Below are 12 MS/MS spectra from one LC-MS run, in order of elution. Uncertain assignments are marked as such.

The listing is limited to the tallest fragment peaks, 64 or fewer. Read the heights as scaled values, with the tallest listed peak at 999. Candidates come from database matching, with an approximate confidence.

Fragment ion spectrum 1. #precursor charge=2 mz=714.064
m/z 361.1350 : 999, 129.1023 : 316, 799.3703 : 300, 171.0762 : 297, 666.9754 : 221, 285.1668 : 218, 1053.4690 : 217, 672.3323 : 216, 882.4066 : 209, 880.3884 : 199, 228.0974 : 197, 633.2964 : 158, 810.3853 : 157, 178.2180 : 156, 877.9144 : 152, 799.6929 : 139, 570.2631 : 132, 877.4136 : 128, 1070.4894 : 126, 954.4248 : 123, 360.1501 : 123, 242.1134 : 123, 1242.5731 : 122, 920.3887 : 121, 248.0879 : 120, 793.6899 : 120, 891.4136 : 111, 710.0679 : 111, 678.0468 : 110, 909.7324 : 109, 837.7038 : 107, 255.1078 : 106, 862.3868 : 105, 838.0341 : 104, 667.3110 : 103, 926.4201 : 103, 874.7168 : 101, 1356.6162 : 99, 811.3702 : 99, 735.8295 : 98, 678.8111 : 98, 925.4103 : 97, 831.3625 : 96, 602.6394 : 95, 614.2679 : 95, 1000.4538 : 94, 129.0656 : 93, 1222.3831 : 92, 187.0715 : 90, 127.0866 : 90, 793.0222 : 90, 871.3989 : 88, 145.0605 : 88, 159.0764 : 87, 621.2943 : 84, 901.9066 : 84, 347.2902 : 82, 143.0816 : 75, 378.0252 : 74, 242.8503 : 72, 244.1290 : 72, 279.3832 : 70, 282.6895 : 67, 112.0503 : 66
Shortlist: unassigned

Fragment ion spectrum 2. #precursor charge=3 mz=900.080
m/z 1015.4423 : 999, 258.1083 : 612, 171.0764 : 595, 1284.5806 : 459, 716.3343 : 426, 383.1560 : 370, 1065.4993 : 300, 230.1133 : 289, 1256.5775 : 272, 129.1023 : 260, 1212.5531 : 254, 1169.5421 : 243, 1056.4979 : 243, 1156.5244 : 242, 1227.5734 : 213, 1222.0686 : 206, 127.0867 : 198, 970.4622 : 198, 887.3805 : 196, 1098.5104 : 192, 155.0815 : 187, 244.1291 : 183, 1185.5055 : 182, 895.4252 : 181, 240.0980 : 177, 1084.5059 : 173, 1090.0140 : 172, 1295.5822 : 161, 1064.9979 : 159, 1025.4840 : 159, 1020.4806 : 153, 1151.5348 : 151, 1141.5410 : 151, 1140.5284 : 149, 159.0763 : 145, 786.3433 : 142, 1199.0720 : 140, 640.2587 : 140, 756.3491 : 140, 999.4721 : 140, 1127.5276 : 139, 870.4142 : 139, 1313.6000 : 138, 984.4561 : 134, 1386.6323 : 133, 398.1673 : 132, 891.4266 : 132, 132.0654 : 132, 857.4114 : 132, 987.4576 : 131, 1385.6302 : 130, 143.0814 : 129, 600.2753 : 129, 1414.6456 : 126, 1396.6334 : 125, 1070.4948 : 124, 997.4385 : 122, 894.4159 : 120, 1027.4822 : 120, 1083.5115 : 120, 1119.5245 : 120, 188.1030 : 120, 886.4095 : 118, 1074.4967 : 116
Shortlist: not identified

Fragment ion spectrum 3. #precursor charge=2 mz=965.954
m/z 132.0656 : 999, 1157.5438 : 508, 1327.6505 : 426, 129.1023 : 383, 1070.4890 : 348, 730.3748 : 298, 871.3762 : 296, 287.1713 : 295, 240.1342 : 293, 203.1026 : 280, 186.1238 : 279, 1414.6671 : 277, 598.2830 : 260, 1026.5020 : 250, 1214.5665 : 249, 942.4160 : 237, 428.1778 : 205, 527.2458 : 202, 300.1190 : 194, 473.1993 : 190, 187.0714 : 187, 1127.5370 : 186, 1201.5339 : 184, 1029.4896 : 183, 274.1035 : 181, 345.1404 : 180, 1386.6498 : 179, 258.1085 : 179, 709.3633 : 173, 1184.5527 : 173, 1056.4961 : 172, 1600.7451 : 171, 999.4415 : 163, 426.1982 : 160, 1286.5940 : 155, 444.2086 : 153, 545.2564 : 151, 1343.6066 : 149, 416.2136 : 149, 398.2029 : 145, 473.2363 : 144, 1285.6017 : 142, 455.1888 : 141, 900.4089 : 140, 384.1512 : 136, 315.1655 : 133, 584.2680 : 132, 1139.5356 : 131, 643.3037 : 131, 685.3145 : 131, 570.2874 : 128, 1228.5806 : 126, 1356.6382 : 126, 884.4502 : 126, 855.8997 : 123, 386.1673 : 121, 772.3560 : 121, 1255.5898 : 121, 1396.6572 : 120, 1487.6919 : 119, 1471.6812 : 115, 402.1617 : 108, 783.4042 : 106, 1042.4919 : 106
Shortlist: no confident match

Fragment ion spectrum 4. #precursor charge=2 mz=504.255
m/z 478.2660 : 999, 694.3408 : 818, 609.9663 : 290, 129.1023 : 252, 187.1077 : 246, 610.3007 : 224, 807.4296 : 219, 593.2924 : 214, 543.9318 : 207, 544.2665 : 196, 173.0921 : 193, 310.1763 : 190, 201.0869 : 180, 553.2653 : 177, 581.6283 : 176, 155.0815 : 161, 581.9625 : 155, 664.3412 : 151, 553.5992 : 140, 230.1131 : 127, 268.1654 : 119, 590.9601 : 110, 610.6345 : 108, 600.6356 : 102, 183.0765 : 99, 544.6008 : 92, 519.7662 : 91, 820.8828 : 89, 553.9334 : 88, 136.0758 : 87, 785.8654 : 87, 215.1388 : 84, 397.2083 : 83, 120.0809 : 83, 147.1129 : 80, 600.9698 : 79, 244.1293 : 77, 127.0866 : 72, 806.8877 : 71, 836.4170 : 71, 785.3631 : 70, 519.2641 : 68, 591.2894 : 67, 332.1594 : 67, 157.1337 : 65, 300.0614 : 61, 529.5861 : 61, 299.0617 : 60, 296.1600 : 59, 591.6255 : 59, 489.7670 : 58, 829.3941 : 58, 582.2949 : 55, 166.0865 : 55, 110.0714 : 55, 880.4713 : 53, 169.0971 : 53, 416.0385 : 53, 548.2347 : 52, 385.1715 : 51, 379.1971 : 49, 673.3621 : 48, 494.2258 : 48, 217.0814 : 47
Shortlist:
#1 EAITDPAYK - confident, 99%
Protein's organism: Homo sapiens
Ion assignments: y1 at 147.11 | y2 at 310.18 | y4 at 478.27 | y5 at 593.29 | y6 at 694.34 | y7 at 807.43 | b2 at 201.09 | y1-H2O at 129.10 | b2-H2O at 183.08 | b3-H2O at 296.16 | b4-H2O at 397.21 | a2 at 173.09 | internal PAY at 332.16 | internal TDPA at 385.17 | imm. Y at 136.08

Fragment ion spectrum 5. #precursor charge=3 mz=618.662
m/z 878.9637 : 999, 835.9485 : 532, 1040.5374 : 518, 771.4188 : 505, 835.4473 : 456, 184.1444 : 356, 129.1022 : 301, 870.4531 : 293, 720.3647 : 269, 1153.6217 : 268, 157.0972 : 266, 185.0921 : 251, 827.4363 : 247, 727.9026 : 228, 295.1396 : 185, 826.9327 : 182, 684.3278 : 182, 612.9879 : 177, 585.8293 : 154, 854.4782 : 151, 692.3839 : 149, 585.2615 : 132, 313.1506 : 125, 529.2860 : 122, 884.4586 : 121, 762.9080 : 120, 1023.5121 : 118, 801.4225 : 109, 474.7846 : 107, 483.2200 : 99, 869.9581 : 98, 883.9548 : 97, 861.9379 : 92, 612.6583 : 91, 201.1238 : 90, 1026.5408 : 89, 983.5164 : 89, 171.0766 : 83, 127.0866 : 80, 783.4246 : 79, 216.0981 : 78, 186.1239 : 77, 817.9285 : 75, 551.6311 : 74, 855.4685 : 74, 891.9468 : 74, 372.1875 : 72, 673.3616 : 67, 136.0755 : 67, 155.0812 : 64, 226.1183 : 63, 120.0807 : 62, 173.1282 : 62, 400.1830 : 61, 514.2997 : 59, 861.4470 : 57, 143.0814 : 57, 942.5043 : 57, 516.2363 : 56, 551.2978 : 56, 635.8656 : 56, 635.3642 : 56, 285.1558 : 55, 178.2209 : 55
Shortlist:
#1 AQLCERLGKIRDAAYF - doubtful, 35%
#2 something unlisted - leaning, 65%
Ion assignments: y3 at 400.18 | y8 at 983.52 | y9 at 1040.54 | y10 at 1153.62 | y15++ at 891.95 | b12++ at 692.38 | b13++ at 727.90 | y9-NH3 at 1023.51 | b15-H2O++ at 835.95 | precursor-H2O+++ at 612.66 | precursor-NH3+++ at 612.99 | imm. F at 120.08 | imm. Y at 136.08

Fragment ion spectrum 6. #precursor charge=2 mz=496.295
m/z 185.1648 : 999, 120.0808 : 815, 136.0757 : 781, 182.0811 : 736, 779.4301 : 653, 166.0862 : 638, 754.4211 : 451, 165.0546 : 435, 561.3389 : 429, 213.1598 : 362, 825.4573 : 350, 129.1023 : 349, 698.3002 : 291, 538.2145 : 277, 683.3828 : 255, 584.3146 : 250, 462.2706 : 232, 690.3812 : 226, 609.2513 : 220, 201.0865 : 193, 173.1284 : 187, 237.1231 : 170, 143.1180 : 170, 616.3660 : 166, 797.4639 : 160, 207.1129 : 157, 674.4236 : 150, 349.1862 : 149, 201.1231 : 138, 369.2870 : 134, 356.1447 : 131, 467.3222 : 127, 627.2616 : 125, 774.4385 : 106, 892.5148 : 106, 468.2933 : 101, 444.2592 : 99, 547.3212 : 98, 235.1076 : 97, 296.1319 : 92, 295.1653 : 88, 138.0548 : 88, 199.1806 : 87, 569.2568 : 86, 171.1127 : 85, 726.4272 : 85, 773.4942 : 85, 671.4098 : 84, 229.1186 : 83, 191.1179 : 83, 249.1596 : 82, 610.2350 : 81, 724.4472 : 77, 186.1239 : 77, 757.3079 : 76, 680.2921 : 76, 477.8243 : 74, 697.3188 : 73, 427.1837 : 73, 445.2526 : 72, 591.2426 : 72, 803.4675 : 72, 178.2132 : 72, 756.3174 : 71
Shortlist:
#1 VLYGKLVEA - confident, 98%
Protein's organism: Homo sapiens
Ion assignments: y6 at 616.37 | y7 at 779.43 | y8 at 892.51 | b2 at 213.16 | b5 at 561.34 | b6 at 674.42 | b7 at 773.49 | y2-H2O at 201.09 | a2 at 185.16 | internal YGK at 349.19 | internal LYGK at 462.27 | imm. Y at 136.08
Another precursor seems to contribute: RQLGEVAAF (2+), giving y1 at 166.09 | y2 at 237.12 | b5 at 584.31 | b6 at 683.38 | b7 at 754.42 | b8 at 825.46

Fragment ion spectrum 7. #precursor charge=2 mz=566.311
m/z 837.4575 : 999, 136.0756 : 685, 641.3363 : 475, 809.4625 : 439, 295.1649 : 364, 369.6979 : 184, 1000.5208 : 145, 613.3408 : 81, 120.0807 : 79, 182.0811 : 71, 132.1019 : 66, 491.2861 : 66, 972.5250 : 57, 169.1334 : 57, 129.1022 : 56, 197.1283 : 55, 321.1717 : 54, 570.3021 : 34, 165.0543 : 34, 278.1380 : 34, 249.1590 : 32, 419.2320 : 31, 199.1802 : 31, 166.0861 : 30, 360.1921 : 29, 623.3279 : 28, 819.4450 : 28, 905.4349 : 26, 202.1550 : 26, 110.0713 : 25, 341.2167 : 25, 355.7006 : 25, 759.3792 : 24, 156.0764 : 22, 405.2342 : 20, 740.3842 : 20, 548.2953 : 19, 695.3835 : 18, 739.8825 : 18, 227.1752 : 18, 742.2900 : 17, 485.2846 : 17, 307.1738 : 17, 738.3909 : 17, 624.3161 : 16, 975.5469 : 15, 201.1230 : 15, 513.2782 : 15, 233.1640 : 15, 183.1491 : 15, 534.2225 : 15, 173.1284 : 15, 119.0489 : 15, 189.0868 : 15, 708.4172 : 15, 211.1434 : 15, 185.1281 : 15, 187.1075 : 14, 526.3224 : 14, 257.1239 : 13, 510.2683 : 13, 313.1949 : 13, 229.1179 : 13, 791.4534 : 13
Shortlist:
#1 ERVGAGAPVYL - fairly confident, 95%
Ion assignments: y1 at 132.10 | y2 at 295.16 | y4 at 491.29 | b5 at 513.28 | b6 at 570.30 | b7 at 641.34 | b7++ at 321.17 | b8 at 738.39 | b8++ at 369.70 | b9 at 837.46 | b9++ at 419.23 | b10 at 1000.52 | b7-H2O at 623.33 | b7-NH3 at 624.32 | b9-H2O at 819.45 | a5 at 485.28 | a7 at 613.34 | a9 at 809.46 | a10 at 972.53 | internal PV-CO at 169.13 | internal PV at 197.13 | internal GAGA at 257.12 | internal PVY at 360.19 | imm. Y at 136.08

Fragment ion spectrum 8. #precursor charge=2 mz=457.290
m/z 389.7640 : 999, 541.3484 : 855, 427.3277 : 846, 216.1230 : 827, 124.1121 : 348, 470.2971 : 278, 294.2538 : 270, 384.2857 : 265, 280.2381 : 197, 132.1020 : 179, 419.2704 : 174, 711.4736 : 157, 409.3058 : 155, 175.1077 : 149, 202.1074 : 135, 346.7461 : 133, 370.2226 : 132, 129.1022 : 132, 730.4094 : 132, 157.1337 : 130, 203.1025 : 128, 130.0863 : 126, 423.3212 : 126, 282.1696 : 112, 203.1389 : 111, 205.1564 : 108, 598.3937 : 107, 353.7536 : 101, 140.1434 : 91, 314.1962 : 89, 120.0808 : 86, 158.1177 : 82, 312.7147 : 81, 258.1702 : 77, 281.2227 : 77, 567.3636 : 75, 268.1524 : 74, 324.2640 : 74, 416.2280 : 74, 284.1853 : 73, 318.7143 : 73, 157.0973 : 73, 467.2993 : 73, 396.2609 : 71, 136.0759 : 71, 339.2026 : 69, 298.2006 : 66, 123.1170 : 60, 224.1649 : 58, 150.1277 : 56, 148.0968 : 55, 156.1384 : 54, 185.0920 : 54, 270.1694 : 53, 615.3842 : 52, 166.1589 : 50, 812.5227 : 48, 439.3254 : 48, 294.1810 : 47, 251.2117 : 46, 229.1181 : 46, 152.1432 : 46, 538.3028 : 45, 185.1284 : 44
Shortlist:
#1 TTIKPGLAL - fairly confident, 90%
Protein's organism: Homo sapiens
Ion assignments: y1 at 132.10 | y2 at 203.14 | y5 at 470.30 | y6 at 598.39 | y7 at 711.47 | y8 at 812.52 | b2 at 203.10 | y2-H2O at 185.13 | b2-H2O at 185.09 | a2 at 175.11

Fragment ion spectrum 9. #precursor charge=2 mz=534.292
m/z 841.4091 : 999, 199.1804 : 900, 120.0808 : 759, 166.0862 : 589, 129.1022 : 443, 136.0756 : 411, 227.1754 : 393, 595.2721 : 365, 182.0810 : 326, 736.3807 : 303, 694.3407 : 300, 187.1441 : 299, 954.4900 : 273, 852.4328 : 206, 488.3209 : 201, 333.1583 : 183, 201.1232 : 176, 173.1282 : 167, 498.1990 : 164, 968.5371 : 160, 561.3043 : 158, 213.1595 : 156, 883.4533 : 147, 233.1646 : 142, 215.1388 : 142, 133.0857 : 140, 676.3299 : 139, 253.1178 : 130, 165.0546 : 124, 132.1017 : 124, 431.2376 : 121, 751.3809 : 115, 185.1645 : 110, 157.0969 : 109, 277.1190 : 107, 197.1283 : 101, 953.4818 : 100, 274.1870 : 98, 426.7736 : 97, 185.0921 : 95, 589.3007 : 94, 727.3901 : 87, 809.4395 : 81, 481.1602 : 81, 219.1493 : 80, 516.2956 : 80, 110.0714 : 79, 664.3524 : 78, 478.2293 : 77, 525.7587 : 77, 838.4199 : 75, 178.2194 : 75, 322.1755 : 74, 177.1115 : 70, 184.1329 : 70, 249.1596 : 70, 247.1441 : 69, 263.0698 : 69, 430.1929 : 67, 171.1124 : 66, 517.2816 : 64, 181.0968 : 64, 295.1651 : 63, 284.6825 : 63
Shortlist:
#1 ILFVKGEDF - fairly confident, 95%
Protein's organism: Homo sapiens
Ion assignments: y1 at 166.09 | y5 at 595.27 | y6 at 694.34 | y7 at 841.41 | y8 at 954.49 | b2 at 227.18 | y6-H2O at 676.33 | a2 at 199.18 | internal KGED at 430.19 | internal LFVK at 488.32 | imm. F at 120.08

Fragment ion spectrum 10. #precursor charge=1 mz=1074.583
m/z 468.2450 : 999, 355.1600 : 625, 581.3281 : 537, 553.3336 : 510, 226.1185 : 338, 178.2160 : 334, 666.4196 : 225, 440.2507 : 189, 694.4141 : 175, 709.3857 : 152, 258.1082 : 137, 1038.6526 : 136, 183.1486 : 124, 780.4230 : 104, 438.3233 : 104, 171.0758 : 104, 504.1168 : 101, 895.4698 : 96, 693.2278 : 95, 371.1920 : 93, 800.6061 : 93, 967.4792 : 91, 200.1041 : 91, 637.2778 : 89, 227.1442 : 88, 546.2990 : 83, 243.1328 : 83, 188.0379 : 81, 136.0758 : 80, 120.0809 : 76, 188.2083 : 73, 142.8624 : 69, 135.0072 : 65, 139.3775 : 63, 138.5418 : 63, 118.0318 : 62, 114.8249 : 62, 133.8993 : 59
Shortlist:
#1 EQLPLQYLA - fairly confident, 85%
#2 PQELLVNYV - doubtful, 5%
Protein's organism: Homo sapiens
Ion assignments, assuming the first: b2 at 258.11 | b3 at 371.19 | b4 at 468.25 | b5 at 581.33 | b6 at 709.39 | a4 at 440.25 | a5 at 553.33 | imm. Y at 136.08

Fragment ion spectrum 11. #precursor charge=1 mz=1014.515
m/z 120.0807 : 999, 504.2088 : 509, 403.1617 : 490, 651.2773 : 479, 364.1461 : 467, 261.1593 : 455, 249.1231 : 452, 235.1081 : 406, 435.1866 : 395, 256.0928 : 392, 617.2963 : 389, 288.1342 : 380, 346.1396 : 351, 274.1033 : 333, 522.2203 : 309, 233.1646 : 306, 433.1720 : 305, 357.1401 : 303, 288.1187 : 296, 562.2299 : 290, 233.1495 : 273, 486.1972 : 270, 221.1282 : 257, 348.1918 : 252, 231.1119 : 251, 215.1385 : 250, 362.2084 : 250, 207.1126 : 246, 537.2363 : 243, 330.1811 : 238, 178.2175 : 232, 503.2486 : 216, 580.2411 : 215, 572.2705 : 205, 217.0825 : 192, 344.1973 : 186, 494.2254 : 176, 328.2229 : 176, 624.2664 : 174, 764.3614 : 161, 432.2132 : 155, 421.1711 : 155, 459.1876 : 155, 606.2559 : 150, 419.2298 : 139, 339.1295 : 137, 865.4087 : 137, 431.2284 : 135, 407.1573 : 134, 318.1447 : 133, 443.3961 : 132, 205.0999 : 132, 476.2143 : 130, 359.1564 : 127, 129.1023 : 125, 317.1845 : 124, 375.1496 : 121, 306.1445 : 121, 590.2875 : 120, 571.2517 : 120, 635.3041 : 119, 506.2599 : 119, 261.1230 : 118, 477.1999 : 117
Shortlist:
#1 FTDASFLTL - fairly confident, 90%
Protein's organism: Homo sapiens
Ion assignments: y2 at 233.15 | b2 at 249.12 | b3 at 364.15 | b4 at 435.19 | b5 at 522.22 | y2-H2O at 215.14 | y3-H2O at 328.22 | b5-H2O at 504.21 | b6-H2O at 651.28 | b7-H2O at 764.36 | b8-H2O at 865.41 | a2 at 221.13 | a5 at 494.23 | internal DAS-H2O at 256.09 | internal DAS at 274.10 | internal TDA at 288.12 | internal ASF-H2O at 288.13 | internal ASF at 306.14 | internal SFL-H2O at 330.18 | internal FLT-H2O at 344.20 | internal SFL at 348.19 | internal FLT at 362.21 | internal TDAS at 375.15 | internal ASFL at 419.23 | internal DASF at 421.17 | imm. F at 120.08

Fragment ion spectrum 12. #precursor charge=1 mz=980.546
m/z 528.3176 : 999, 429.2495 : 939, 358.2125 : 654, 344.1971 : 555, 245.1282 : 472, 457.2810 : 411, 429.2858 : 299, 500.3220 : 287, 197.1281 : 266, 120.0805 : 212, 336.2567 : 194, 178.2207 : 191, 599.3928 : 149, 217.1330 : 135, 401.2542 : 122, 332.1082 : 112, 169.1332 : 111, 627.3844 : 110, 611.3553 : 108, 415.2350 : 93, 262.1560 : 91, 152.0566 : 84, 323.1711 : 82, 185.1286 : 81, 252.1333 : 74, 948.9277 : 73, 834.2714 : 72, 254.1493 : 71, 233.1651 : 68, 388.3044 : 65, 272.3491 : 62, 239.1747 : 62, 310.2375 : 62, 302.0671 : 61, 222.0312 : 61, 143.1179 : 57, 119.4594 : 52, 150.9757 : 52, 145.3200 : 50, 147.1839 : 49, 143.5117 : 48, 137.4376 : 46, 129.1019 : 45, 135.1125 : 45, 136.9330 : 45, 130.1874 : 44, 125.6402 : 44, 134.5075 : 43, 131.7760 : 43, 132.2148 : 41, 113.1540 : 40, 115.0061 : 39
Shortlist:
#1 VPFIAVTSF - leaning, 80%
#2 something unlisted - doubtful, 20%
Ion assignments: b2 at 197.13 | b3 at 344.20 | b4 at 457.28 | b5 at 528.32 | b6 at 627.38 | a2 at 169.13 | a4 at 429.29 | a5 at 500.32 | a6 at 599.39 | internal PFI at 358.21 | internal PFIA at 429.25 | imm. F at 120.08

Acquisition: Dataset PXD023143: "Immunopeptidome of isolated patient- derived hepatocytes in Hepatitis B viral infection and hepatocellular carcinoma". The analysed material came from Homo sapiens. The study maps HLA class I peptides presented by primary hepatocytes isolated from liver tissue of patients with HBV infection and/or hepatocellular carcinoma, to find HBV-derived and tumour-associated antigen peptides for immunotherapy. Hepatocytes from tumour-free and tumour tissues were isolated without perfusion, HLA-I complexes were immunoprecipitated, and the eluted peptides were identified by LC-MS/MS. Conditions of this sample: extract: HLA-I bound peptides (immunoprecipitation). Note that the peptides were measured with no protease digestion. The fragmentation method was HCD, and the measurements were made on Orbitrap Fusion Lumos.